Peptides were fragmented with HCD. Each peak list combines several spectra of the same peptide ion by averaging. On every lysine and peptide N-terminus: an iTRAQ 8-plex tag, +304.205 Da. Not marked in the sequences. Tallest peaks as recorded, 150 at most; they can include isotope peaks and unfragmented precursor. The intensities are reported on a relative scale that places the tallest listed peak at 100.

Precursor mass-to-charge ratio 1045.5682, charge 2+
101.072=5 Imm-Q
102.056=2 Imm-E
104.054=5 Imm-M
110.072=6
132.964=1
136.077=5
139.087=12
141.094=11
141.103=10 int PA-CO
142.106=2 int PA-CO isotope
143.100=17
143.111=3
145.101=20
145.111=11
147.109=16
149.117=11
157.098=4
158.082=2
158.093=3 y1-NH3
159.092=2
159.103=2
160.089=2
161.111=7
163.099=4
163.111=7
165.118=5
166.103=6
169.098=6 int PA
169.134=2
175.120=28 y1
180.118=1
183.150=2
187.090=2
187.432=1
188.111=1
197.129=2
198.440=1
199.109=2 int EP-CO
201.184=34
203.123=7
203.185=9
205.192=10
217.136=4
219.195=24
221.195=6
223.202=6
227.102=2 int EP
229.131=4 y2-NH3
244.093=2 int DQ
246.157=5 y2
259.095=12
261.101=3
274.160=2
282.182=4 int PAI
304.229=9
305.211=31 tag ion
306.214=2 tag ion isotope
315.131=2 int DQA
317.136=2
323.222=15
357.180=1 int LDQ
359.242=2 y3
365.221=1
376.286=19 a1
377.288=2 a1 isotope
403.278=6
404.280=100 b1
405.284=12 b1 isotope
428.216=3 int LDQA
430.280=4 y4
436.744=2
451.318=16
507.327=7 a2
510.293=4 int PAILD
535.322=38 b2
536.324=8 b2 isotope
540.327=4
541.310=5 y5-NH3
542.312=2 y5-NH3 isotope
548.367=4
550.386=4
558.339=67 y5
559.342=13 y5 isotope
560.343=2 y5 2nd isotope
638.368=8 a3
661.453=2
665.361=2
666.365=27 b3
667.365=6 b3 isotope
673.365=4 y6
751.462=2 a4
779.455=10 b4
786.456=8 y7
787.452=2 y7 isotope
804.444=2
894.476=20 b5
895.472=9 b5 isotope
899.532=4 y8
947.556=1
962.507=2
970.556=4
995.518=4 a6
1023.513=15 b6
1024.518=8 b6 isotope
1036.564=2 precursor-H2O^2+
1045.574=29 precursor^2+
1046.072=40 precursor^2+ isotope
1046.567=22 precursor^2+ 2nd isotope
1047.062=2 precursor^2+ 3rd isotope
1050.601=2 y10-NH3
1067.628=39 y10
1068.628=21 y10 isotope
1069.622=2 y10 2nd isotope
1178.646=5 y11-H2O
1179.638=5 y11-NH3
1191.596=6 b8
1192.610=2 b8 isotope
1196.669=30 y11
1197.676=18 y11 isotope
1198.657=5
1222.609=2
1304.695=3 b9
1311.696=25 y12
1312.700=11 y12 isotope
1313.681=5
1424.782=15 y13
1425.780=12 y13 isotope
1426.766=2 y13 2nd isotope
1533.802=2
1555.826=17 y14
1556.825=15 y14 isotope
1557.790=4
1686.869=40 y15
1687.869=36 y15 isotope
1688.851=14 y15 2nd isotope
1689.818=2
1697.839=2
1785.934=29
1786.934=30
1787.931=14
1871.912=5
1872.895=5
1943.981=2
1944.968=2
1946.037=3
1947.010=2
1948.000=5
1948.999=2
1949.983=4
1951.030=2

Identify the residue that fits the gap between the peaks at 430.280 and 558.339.
For a gap of 128.059, the match is glutamine (Q), with residue mass 128.059.

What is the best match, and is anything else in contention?
VMMIDEPAILDQAIAR
Confidence: 0.99

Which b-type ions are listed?
b1, b2, b3, b4, b5, b6, b8 and b9.

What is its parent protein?
Sugar phosphatase YidA (yidA, P0A8Y5), residues 154 to 169.

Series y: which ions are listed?
y1, y2, y3, y4, y5, y6, y7, y8, y10, y11, y12, y13, y14 and y15.